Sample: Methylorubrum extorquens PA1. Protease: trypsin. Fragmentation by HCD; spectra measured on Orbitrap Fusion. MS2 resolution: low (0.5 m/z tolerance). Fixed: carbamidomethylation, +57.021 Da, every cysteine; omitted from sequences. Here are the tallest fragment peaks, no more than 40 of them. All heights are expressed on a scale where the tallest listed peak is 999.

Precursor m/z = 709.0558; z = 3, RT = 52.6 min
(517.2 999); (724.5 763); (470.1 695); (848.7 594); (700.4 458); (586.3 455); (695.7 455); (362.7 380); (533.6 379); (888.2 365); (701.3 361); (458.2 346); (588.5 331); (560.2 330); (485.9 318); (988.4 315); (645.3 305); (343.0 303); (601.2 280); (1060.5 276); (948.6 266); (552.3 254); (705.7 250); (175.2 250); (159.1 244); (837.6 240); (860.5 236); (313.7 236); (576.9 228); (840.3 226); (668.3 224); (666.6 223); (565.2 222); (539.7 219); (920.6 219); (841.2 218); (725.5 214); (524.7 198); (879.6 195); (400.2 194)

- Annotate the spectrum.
  175.2	y1
517.2	y5
588.5	y6
860.5	y9
988.4	y10
645.3	y13 2+
313.7	b6 2+
724.5	b7
362.7	b7 2+
837.6	b8
470.1	b9 2+
920.6	b9-H2O
725.5	b7 13C

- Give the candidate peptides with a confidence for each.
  {"RNAVIAVLTQAQGNTAPTSGR": "very high, 99%"}